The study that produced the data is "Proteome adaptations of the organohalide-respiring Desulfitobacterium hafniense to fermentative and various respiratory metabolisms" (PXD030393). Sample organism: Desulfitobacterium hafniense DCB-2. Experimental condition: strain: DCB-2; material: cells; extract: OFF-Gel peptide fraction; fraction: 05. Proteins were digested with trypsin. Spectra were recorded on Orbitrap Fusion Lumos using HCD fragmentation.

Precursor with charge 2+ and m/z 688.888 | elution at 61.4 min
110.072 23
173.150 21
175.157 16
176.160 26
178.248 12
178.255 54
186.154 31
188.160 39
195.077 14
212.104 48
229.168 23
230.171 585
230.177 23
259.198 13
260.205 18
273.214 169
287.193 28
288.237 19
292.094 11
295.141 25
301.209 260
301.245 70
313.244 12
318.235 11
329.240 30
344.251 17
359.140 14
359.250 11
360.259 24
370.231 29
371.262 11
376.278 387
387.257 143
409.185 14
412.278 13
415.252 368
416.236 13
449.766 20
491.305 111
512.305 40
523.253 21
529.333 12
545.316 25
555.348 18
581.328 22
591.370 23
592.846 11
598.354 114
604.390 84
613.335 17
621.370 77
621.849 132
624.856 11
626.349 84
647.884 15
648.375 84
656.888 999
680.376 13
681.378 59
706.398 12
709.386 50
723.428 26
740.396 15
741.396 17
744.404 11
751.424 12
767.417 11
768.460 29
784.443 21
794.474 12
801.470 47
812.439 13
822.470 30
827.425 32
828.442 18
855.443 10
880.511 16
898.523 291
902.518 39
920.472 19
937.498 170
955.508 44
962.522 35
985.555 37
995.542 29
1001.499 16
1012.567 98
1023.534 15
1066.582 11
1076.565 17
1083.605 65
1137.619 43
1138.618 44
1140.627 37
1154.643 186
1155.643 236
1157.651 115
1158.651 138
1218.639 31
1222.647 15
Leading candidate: [TMT6plex]-ANPNM[Oxidation]LDK[TMT6plex] 99%
Theoretical neutral mass: 1375.7535 Da
Backbone bonds with an ion: 7 of 7
Taxon: Desulfitobacterium hafniense
Neutral mass: 1375.761 Da
Fragment matches:
  376.278 y1
  491.305 y2
  604.390 y3
  751.424 y4
  962.522 y6
  1076.565 y7
  301.209 b1
  415.252 b2
  512.305 b3
  626.349 b4
  1001.499 b7
  359.250 y1-17
  801.470 y5-64
  898.523 y6-64
  1012.567 y7-64
  709.386 b5-64
  822.470 b6-64
  937.498 b7-64
  273.214 a1
  387.257 a2
  598.354 a4
  656.888 prec-64(2+)
  680.376 prec-17(2+)
  359.140 internal PNM[Oxidation]
  230.171 whole tag